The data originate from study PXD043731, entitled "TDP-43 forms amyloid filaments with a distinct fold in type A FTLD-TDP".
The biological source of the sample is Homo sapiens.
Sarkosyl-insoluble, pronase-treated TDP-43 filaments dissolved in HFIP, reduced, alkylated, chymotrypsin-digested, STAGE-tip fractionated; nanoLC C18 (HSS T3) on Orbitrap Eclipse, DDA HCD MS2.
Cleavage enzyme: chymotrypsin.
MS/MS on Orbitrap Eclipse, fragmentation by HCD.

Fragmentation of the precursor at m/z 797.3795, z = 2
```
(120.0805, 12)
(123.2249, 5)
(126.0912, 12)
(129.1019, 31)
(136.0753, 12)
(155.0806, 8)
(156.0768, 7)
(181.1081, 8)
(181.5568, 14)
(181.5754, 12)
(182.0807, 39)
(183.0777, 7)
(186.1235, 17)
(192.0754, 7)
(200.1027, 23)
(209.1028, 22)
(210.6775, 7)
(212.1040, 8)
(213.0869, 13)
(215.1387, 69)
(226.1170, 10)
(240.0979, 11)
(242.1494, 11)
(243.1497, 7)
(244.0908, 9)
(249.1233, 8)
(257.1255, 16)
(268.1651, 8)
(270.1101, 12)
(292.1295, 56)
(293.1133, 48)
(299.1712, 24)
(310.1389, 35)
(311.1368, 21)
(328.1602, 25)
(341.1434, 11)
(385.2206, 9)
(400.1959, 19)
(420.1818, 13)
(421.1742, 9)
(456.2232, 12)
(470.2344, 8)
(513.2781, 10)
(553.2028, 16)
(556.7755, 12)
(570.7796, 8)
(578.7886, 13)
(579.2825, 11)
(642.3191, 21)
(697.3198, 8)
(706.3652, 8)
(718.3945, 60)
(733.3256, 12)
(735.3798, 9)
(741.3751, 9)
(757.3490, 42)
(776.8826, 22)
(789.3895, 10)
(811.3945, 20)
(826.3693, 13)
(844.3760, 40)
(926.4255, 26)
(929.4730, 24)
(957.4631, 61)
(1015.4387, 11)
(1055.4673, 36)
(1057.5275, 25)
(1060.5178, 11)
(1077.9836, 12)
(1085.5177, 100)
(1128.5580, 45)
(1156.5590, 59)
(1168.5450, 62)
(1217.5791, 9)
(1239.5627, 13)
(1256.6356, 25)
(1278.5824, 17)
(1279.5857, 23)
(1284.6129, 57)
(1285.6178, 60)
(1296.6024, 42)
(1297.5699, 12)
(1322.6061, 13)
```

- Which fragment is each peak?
  182.0807 (y(1) +Y) | 310.1389 (y(2) +Q) | 400.1959 (b(3) +RQD) | 513.2781 (b(4) +L) | 642.3191 (b(5) +E) | 757.3490 (b(6) +D) | 844.3760 (b(7) +S) | 957.4631 (b(8) +L) | 1085.5177 (b(9) +Q) | 1156.5590 (b(10) +A) | 578.7886 (b(10)^2+) | 1284.6129 (b(11) +Q) | 292.1295 (y(2)-H2O) | 293.1133 (y(2)-NH3) | 421.1742 (y(3)-NH3) | 826.3693 (b(7)-H2O) | 470.2344 (b(8)-H2O^2+) | 929.4730 (a(8)) | 1057.5275 (a(9)) | 1128.5580 (a(10)) | 328.1602 (internal QAQ) | 136.0753 (imm Y) | 1285.6178 (b(11) iso1)

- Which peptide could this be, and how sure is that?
  RQDLEDSLQAQQY
Reliability: 0.99

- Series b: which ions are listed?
  b3, b4, b5, b6, b7, b8, b9, b10 and b11.

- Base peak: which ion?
  The peak at m/z 1085.5177 is b(9): the first 9 residues (RQDLEDSLQ), charge 1+.